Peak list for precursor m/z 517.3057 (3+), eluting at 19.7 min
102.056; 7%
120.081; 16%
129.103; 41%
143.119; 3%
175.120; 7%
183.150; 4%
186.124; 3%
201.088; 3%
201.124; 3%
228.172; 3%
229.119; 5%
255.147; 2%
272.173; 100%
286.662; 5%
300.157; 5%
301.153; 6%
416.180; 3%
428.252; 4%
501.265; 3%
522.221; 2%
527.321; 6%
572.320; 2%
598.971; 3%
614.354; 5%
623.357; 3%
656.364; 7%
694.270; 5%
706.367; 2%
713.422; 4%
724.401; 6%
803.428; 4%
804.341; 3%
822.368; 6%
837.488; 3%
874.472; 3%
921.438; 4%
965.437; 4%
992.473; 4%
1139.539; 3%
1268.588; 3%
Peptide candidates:
1. KGDTVLVLTGKYAGK | 90%
Modified residues: none
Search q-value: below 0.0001
Neutral mass: 1548.895 Da
Order not fixed by the main ion series: K1-G2, T4-V5, G10-K15
Fragment ions: {"129.10": "y1-H2O+", "186.12": "b2+", "301.15": "b3+", "501.27": "b5+", "614.35": "b6+", "623.36": "y6+", "713.42": "b7+", "724.40": "y7+", "837.49": "y8+"}
Probable co-eluting peptide: KVEAVEFAVKYDDGKDPR (4+, m/z 517.27): y1+ 175.12, b2+ 228.17, y2+ 272.17, b4+ 428.25, b5+ 527.32, y5+ 572.32, b6+ 656.36, b7+ 803.43, b8+ 874.47, y8+ 965.44

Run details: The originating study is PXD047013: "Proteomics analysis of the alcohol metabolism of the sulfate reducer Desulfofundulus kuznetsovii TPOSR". The biological source of the sample is Desulfofundulus sp. TPOSR. Recorded for this sample: strain: TPOSR (DSM 110707); genome: GCF_011393055.1; material: cells; treatment: lactate (20 mM) as electron donor; time: mid-exponential phase. Cleavage enzyme: trypsin. Fragmentation by HCD; spectra measured on Orbitrap Exploris 480.